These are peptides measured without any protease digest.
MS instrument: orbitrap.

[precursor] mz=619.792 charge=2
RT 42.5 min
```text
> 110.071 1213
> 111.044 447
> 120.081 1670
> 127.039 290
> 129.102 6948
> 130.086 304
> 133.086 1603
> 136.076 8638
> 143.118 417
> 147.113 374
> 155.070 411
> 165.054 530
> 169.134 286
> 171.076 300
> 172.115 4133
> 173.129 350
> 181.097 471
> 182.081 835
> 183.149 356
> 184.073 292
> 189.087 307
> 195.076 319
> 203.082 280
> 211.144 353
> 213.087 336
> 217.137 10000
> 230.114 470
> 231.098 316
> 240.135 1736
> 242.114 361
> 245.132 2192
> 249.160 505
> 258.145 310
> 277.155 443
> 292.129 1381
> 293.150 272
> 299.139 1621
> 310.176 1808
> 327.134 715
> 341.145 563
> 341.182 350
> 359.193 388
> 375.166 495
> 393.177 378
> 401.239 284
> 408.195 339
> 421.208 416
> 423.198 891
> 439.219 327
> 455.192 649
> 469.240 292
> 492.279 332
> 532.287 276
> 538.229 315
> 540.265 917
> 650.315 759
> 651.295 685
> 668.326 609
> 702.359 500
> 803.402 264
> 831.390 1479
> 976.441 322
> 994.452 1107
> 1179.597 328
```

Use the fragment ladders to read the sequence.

The precursor, m/z 619.792 with charge state 2+, has neutral mass 1237.569 Da.

y ions: C-terminus first, starting mass water plus a proton (19.018):
y1 182.081: +163.063 = Y
y2 310.176: +128.095 = K
y3 439.219: +129.043 = E
y4 540.265: +101.046 = T
y5 668.326: +128.061 = Q
y6 831.390: +163.064 = Y
y7 994.452: +163.062 = Y
Interval from the last y ion to the full peptide (MH+): 244.12 = a gap that could be F + P, or L/I + M

b series from the N-terminal end, starting value H+ (1.007):
b2 245.132: +244.125 = a gap that could be F + P, or L/I + M
b3 408.195: +163.063 = Y

These singly charged ions give only part of the sequence: {244.125}YYQTEKY.

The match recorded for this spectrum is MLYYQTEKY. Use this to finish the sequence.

244.125 = ML (calculated 244.125)
Whole peptide: calculated 1237.569 Da, measured 1237.569.

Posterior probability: 99%
Marked peaks:
imm. Y 136.076
y(1) 182.081
internal TE-H2O 213.087
a(2) 217.137
internal QT 230.114
internal TE 231.098
internal EK-H2O 240.135
b(2) 245.132
internal LY-CO 249.160
internal EK 258.145
internal LY 277.155
internal YQ 292.129
y(2)-NH3 293.150
internal YY-CO 299.139
y(2) 310.176
internal YY 327.134
internal TEK-H2O 341.182
internal TEK 359.193
internal YQT-H2O 375.166
internal YQT 393.177
b(3) 408.195
y(3)-H2O 421.208
y(3) 439.219
internal YYQ 455.192
y(4) 540.265
y(5)-H2O 650.315
y(5)-NH3 651.295
y(5) 668.326
y(6) 831.390
y(7)-H2O 976.441
y(7) 994.452